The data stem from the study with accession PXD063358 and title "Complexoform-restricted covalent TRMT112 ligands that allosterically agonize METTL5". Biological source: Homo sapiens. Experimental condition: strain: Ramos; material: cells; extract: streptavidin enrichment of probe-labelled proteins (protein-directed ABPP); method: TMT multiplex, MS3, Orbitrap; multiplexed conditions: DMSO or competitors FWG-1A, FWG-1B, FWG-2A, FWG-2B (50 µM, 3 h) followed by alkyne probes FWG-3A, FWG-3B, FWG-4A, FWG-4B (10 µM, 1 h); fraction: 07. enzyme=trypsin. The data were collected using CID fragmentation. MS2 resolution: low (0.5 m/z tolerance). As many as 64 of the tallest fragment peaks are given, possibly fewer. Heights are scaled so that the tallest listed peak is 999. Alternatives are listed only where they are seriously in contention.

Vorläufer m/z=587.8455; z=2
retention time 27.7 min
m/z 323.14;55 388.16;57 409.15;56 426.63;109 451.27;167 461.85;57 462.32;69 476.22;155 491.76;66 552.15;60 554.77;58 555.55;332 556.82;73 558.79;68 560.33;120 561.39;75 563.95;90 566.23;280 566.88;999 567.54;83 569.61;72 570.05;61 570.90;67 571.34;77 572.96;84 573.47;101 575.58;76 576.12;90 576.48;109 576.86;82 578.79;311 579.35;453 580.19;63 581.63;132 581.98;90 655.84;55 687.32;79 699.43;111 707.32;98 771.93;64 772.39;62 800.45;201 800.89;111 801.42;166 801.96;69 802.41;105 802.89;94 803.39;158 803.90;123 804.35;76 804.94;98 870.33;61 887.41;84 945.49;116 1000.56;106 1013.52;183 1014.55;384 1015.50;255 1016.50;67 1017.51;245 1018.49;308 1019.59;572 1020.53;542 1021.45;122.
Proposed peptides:
1. (tmtpro)-GNPNLSLR (98%)
PTMs: a TMTpro tag on the N-terminus
Cleavages seen: 6 of 7
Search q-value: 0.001
Source protein: Single-stranded DNA cytosine deaminase (AICDA, Q9GZX7)
Organism: Homo sapiens
Precursor neutral mass: 1173.676 Da
Stretches of unproven order: G1-N2
Marked peaks: precursor-H2O++ at 578.79 | b5 at 800.45 | b2 at 476.22 | y6 at 699.43 | b7 at 1000.56 | b3 at 573.47 | b6 at 887.41 | b4 at 687.32 | b6-NH3 at 870.33